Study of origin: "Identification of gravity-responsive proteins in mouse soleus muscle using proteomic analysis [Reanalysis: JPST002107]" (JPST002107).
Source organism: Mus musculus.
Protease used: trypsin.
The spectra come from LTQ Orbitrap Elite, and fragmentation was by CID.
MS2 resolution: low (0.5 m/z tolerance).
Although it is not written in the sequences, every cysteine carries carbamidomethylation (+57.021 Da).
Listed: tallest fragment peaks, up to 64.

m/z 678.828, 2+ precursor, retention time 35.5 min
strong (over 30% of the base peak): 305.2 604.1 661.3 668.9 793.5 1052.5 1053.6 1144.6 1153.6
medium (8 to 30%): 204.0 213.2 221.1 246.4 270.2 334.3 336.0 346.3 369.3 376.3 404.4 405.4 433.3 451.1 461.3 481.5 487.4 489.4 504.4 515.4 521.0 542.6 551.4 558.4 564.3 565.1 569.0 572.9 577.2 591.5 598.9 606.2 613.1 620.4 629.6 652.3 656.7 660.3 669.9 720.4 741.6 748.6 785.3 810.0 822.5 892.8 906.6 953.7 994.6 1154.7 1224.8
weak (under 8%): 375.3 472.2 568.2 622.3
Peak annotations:
y2 +AN: 204.0
y3 +T: 305.2
y4 +V: 404.4
y5 +C: 564.3
y10: 1144.6
y10 2+: 572.9
y11 2+ +V: 622.3
b2 +IV: 213.2
b5 +SSK: 515.4
b7 +DY: 793.5
b9 +CV: 1052.5
b10 +T: 1153.6
b4-H2O: 369.3
b10-H2O 2+: 568.2
a5: 487.4
b9 isotope: 1053.6
b10 isotope: 1154.7
First choice: IVSSKDYCVTAN
How sure: 0.99
PTMs: only the fixed ones
Molecular formula: C57H93N15O21S
Share of listed intensity explained: 39%
Backbone bonds with an ion: 7 of 11
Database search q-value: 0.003
Measured neutral mass: 1355.641 Da
Peptide ends: one end was not made by the enzyme